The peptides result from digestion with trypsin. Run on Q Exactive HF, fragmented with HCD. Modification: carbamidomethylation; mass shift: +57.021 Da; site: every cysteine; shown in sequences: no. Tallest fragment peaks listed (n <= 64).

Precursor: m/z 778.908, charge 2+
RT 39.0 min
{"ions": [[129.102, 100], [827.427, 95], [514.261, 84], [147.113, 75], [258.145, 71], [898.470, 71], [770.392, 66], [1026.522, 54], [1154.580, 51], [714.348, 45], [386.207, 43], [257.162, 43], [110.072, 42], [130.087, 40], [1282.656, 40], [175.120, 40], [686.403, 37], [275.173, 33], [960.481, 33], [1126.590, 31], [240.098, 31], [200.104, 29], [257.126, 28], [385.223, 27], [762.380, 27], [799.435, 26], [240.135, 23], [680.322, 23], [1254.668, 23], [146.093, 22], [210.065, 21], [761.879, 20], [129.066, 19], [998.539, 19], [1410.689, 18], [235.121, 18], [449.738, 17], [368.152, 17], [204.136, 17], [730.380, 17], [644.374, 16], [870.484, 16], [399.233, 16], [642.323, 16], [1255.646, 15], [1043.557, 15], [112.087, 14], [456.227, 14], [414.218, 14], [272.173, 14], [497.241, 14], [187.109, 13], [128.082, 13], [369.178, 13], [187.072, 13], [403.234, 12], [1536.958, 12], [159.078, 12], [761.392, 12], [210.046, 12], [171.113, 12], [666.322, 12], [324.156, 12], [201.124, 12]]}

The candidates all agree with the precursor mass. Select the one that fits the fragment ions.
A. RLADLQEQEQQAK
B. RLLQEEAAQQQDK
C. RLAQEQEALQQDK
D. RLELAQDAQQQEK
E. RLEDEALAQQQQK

(E)

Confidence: 99%
Annotation:
- y1-H2O, 129.102
- b7, 827.427
- b4, 514.261
- y1, 147.113
- y2-NH3, 258.145
- b8, 898.470
- prec-NH3++, 770.392
- b9, 1026.522
- b10, 1154.580
- b6, 714.348
- y3-NH3, 386.207
- y2-H2O, 257.162
- y1-NH3, 130.087
- b11, 1282.656
- y2, 275.173
- a10, 1126.590
- internal AQ, 200.104
- internal QQ, 257.126
- y3-H2O, 385.223
- a7, 799.435
- b12, 1410.689
- b8++, 449.738
- y6, 730.380
- b3, 399.233
- y5-NH3, 642.323
- y9, 1043.557
- imm R-NH3, 112.087
- b7++, 414.218
- b4-NH3, 497.241
- y3, 403.234